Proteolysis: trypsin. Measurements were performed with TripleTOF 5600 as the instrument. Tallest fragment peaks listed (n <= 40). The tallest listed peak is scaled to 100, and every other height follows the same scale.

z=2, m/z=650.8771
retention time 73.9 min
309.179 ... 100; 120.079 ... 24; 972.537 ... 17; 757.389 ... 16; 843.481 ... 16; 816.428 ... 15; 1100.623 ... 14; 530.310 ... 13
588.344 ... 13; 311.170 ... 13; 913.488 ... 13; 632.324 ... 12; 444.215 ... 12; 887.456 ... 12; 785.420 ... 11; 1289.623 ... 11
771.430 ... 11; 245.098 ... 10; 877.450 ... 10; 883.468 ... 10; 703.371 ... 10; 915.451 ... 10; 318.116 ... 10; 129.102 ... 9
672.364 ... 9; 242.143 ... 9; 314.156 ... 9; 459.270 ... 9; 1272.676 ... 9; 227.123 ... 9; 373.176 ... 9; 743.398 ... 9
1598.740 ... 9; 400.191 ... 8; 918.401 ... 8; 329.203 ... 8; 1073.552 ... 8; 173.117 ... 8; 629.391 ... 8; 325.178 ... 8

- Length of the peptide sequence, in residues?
  Peptide length = 13 residues.

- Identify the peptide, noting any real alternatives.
  VTKEDVVAAVAAK (0.99)

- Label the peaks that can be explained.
  129.10 is y(1)-H2O, 629.39 is y(7), 672.36 is b(6), 771.43 is b(7), 843.48 is y(9), 913.49 is b(9), 972.54 is y(10), 1100.62 is y(11)

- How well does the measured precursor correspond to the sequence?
  Error in ppm: -0.1 (calculated m/z 650.8772).

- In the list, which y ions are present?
  y7, y9, y10 and y11.

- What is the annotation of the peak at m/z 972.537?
  m/z 972.537 is y(10): the last 10 residues (EDVVAAVAAK), charge 1+.

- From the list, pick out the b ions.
  b6, b7 and b9.